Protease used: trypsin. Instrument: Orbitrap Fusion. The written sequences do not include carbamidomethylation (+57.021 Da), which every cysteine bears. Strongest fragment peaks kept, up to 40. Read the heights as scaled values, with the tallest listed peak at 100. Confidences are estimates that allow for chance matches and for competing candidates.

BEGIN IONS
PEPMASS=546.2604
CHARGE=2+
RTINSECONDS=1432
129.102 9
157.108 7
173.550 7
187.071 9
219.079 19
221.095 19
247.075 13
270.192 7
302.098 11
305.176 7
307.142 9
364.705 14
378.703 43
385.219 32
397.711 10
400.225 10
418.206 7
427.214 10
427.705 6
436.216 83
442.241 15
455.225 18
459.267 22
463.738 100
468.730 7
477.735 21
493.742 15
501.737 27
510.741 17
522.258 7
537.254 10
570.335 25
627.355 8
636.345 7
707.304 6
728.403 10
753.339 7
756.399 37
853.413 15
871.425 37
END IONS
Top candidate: RLDGKGEDMA 0.99
Molecular formula: C43H74N14O17S | Calculated mass: 1090.5077 Da | Precursor error: -1.3 ppm | Intensity explained: 60% | Bonds covered: 8 of 9 | Measured neutral mass: 1090.506 Da
Annotation: internal GE at 187.071 | internal DM-28 at 219.079 | y2 at 221.095 | internal DM at 247.075 | b2 at 270.192 | internal GED at 302.098 | b6-18^2+ at 305.176 | b7^2+ at 378.703 | b3 at 385.219 | b8-18^2+ at 427.214 | b8-17^2+ at 427.705 | b8^2+ at 436.216 | b4 at 442.241 | b9^2+ at 501.737 | precursor-18^2+ at 537.254 | b5 at 570.335 | b6 at 627.355 | y7 at 707.304 | a7 at 728.403 | b7 at 756.399 | b8-18 at 853.413 | b8 at 871.425